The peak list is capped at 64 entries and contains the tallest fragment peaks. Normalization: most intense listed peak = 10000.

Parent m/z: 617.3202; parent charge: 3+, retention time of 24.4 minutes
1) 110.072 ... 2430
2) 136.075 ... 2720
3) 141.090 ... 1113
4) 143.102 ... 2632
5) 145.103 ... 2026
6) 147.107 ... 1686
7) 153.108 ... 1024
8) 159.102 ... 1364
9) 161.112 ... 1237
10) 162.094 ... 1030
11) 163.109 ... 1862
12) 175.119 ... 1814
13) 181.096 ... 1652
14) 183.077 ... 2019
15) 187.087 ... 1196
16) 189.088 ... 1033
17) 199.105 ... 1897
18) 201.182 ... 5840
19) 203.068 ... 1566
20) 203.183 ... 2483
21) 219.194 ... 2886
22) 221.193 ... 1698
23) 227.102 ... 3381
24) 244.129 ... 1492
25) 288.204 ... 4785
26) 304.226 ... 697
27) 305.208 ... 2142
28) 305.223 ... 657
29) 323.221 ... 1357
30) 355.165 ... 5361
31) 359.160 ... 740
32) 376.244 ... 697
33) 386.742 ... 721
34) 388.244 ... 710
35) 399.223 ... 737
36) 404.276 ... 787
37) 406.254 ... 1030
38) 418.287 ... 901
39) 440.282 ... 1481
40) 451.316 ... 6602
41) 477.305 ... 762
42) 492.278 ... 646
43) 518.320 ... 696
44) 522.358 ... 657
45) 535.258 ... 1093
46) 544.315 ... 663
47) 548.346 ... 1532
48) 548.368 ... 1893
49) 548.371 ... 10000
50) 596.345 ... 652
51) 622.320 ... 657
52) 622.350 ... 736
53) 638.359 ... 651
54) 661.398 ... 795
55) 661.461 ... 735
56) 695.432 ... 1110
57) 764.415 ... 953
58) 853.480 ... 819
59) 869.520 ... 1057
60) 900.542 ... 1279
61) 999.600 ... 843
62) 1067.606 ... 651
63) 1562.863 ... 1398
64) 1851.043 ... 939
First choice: [Acetyl]-ASDPEQPTLSSFPK[iTRAQ8plex]
P(correct): 90%
Alternatives: n/a
Modifications: acetylation on the N-terminus and an iTRAQ 8-plex tag on K14 | Formula: C75[13C]7H128N19[15N]O28 | Calculated mass: 1848.9412 Da | Error: -1.3 ppm | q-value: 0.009 | Order not shown by the fragments: A1-L9
Annotation: 548.37 y2; 451.32 y1; 183.08 b2-H2O; 695.43 y3; 869.52 y5

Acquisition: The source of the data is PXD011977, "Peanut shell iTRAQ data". The sample was taken from Arachis hypogaea. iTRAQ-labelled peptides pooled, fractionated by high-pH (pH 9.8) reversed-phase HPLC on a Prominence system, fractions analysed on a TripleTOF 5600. Sample conditions: run type: fraction series; material: shell; extract: high-pH reversed-phase peptide fraction; itraq channels: mixed treatment conditions. Peptides were generated by digestion with trypsin. Measured on TripleTOF 5600.